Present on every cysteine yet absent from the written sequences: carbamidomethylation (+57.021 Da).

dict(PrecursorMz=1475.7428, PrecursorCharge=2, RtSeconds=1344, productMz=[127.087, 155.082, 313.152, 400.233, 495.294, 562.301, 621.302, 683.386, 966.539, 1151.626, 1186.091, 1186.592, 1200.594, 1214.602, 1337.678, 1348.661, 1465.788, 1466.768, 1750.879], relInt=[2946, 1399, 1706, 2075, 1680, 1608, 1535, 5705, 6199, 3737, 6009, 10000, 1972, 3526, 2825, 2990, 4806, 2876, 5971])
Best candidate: GPTGPIGPP(+15.99)GPAGQP(+15.99)GDKGEGGAP(+15.99)GLP(+15.99)GIAGPR
Chance of being right: 35%
Other contenders: n/a
Precursor neutral mass: 2949.471 Da
Matched peaks: 127.087 a2; 155.082 b2; 313.152 b4; 400.233 y4; 562.301 b7-H2O; 683.386 y7; 966.539 y10; 1151.626 y13; 1186.091 y26^2+; 1186.592 y26^2+ iso1; 1214.602 y27^2+; 1337.678 y15; 1465.788 y16; 1750.879 y19

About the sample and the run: Biological source: Homo sapiens. Experimental condition: material: articular cartilage; extract: middle zone. For digestion, trypsin was used. The instrument used was Q Exactive.